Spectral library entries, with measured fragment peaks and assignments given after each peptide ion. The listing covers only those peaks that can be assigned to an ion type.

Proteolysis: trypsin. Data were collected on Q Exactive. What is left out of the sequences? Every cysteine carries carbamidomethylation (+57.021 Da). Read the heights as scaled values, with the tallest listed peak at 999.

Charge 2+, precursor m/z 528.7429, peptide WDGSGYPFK
<pre>
120.081[212] immonium F
129.102[331] y1-18
130.086[247] y1-17
136.076[320] immonium Y
147.112[423] y1
159.091[999] immonium W
274.119[55] a2
294.180[218] y2
373.222[42] y3-18
391.232[819] y3
554.293[48] y4
755.366[103] y7
870.394[115] y8
</pre>
Confidence: very high

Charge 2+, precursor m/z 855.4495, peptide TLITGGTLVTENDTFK
<pre>
120.081[24] immonium F
129.102[47] y1-18
130.086[48] y1-17
147.112[66] y1
159.077[24] internal TG
187.144[999] a2
197.127[56] b2-18
201.123[17] internal VT
215.139[819] b2
216.098[39] internal TGG
227.175[16] internal LI
231.096[29] internal TE
254.147[15] internal ITG-18
272.160[14] internal ITG
294.180[36] y2
317.144[29] internal TGGT
328.222[57] b3
329.181[33] internal ITGG
331.121[22] internal NDT
395.225[79] y3
411.259[15] b4-18
429.268[16] b4
460.167[40] internal TEND
510.252[40] y4
624.296[112] y5
735.331[23] y6-18
753.335[78] y6
953.452[172] y8
1066.540[45] y9
1167.567[25] y10
1206.585[27] y11-18
1224.592[44] y11
1281.626[217] y12
1364.646[35] y13-18
1382.682[289] y13
</pre>
Confidence: very high

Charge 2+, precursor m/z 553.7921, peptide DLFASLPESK
<pre>
102.055[20] immonium E
120.081[999] immonium F
129.102[182] y1-18
130.087[33] y1-17
147.113[71] y1
191.118[112] internal FA-28
199.108[15] internal PE-28
201.124[913] a2
211.107[20] b2-18
219.113[85] internal FA
227.103[139] internal PE
229.118[220] b2
234.145[306] y2
261.159[16] internal LF
288.134[50] internal FAS-18
306.145[41] internal FAS
314.135[119] internal PES
345.177[32] y3-18
363.191[25] y3
442.229[43] y4-18
460.240[750] y4
573.321[25] y5
660.360[174] y6
731.398[143] y7
878.458[49] y8
</pre>
Confidence: very high

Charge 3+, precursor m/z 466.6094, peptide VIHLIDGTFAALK
<pre>
110.071[566] immonium H
120.081[999] immonium F
129.102[267] y1-18
130.086[326] y1-17
147.112[433] y1
185.164[125] a2
191.117[71] internal FA-28
219.112[117] internal FA
223.154[174] internal IH-28
251.149[413] internal IH
260.196[165] y2
290.149[99] internal FAA
331.232[188] y3
350.218[498] b3
364.232[84] internal IHL
402.271[302] y4
463.300[100] b4
549.337[127] y5
</pre>
Confidence: very high

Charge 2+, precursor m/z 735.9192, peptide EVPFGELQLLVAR
<pre>
101.071[52] immonium Q
120.080[235] immonium F
175.118[186] y1
201.123[431] a2
217.133[646] internal PF-28
229.116[56] b2
242.148[65] internal LQ
245.127[185] internal PF
302.150[75] internal PFG
334.138[53] internal FGE
345.224[88] y3
431.193[99] internal PFGE
458.309[73] y4
544.273[52] internal PFGEL
571.390[91] y5
699.446[118] y6
812.532[352] y7
980.586[69] y9-18
998.595[999] y9
1145.666[679] y10
1242.709[313] y11
</pre>
Confidence: very high